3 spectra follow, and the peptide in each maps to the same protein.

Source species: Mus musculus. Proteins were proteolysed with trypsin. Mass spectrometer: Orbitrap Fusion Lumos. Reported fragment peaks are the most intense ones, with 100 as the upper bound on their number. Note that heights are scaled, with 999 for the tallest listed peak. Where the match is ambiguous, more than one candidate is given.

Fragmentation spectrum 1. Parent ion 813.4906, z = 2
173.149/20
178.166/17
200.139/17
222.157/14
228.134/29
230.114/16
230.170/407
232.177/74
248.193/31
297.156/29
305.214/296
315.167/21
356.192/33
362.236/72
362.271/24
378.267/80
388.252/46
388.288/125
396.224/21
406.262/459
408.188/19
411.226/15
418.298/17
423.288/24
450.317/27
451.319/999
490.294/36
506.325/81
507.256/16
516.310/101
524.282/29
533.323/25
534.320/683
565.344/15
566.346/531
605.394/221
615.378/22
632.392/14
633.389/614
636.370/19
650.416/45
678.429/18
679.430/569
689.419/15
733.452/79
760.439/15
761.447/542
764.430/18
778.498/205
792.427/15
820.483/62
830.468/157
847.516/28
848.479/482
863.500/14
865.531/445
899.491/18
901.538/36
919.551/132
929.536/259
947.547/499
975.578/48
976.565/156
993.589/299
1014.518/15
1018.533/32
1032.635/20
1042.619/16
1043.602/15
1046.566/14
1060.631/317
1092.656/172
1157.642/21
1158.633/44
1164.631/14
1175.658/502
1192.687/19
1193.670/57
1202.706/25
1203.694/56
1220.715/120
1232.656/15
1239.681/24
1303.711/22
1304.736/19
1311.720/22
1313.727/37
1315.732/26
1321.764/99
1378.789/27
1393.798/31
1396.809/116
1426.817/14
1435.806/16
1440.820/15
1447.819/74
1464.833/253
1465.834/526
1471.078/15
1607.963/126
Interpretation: (+304.21)-TQVQSVIDK(+304.21) (99%)
Peak assignments:
* 200.139 = QV-28 internal
* 228.134 = QV internal
* 297.156 = VQS-18 internal
* 305.214 = intact tag
* 315.167 = VQS internal
* 356.192 = QVQ internal
* 378.267 = a1
* 406.262 = b1
* 451.319 = y1
* 506.325 = a2
* 516.310 = b2-18
* 534.320 = b2
* 566.346 = y2
* 605.394 = a3
* 615.378 = b3-18
* 633.389 = b3
* 679.430 = y3
* 733.452 = a4
* 761.447 = b4
* 778.498 = y4
* 820.483 = a5
* 830.468 = b5-18
* 847.516 = y5-18
* 848.479 = b5
* 865.531 = y5
* 919.551 = a6
* 929.536 = b6-18
* 947.547 = b6
* 975.578 = y6-18
* 976.565 = y6-17
* 993.589 = y6
* 1032.635 = a7
* 1042.619 = b7-18
* 1043.602 = b7-17
* 1060.631 = b7
* 1092.656 = y7
* 1157.642 = b8-18
* 1158.633 = b8-17
* 1175.658 = b8
* 1202.706 = y8-18
* 1203.694 = y8-17
* 1220.715 = y8

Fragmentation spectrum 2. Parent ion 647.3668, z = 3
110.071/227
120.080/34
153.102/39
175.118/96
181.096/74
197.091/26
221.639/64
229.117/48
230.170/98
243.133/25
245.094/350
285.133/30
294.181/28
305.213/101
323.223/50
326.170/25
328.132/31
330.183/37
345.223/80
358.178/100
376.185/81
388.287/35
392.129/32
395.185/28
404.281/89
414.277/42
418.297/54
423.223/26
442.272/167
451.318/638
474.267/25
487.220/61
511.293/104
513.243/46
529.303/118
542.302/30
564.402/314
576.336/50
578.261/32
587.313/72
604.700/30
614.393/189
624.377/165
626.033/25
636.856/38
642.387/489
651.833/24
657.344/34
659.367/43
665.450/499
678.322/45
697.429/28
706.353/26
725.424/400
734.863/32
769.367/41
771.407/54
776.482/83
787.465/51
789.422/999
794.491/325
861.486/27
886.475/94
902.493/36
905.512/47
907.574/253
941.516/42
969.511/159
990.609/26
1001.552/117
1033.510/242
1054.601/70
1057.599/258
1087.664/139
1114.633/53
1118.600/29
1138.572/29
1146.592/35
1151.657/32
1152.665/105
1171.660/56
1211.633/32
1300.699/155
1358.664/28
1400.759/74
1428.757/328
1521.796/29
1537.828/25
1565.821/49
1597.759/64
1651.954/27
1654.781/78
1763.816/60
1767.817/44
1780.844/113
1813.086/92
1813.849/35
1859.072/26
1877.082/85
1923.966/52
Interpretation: (+304.21)-HSLM(+15.99)PM(+15.99)LETLK(+304.21) (99%)
Peak assignments:
* 110.071 = immonium H
* 221.639 = b1(2+)
* 243.133 = LE internal
* 245.094 = M(+15.99)P internal
* 305.213 = intact tag
* 358.178 = LM(+15.99)P internal
* 392.129 = M(+15.99)PM(+15.99) internal
* 414.277 = a1
* 442.272 = b1
* 451.318 = y1
* 487.220 = PM(+15.99)LE internal
* 511.293 = b2-18
* 529.303 = b2
* 564.402 = y2
* 576.336 = y7(2+)
* 614.393 = a3
* 624.377 = b3-18
* 626.033 = parent-64(3+)
* 642.387 = b3
* 665.450 = y3
* 725.424 = b4-64
* 771.407 = b4-18
* 776.482 = y4-18
* 789.422 = b4
* 794.491 = y4
* 886.475 = b5
* 907.574 = y5
* 969.511 = b6-64
* 990.609 = y6-64
* 1033.510 = b6
* 1054.601 = y6
* 1087.664 = y7-64
* 1118.600 = a7
* 1146.592 = b7
* 1151.657 = y7
* 1211.633 = b8-64
* 1358.664 = b9-18

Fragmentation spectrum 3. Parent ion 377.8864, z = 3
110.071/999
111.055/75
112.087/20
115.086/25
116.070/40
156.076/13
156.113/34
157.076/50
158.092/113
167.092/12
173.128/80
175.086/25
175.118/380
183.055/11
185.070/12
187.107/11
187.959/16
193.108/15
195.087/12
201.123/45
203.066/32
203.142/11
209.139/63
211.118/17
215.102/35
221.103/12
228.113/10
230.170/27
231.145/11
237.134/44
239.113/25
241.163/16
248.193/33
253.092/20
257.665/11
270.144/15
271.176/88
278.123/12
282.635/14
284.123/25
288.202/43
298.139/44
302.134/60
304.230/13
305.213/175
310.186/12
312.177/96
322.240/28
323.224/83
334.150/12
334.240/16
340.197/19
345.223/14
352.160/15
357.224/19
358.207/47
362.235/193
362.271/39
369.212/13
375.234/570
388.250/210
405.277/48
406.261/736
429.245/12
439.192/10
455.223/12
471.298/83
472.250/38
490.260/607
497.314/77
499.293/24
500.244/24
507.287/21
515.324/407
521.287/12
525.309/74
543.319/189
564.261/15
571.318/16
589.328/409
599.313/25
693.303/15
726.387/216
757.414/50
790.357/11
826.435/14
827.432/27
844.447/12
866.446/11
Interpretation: (+304.21)-THVDSLR (99%)
Peak assignments:
* 110.071 = immonium H
* 112.087 = immonium R-17
* 158.092 = y1-17
* 173.128 = SL-28 internal
* 175.118 = y1
* 187.107 = VD-28 internal
* 201.123 = SL internal
* 203.066 = DS internal
* 209.139 = HV-28 internal
* 215.102 = VD internal
* 237.134 = HV internal
* 271.176 = y2-17
* 284.123 = VDS-18 internal
* 288.202 = y2
* 302.134 = VDS internal
* 305.213 = intact tag
* 352.160 = HVD internal
* 357.224 = y3-18
* 358.207 = y3-17
* 375.234 = y3
* 406.261 = b1
* 439.192 = HVDS internal
* 472.250 = y4-18
* 490.260 = y4
* 515.324 = a2
* 525.309 = b2-18
* 543.319 = b2
* 571.318 = y5-18
* 589.328 = y5
* 726.387 = y6
* 757.414 = b4
* 826.435 = b5-18
* 844.447 = b5

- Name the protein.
  Apolipoprotein A-I (Apoa1, Q00623).

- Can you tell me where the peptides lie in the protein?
  THVDSLR (177-183), HSLMPMLETLK (237-247), TQVQSVIDK (248-256).

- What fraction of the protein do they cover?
  10% (27 of 264 residues).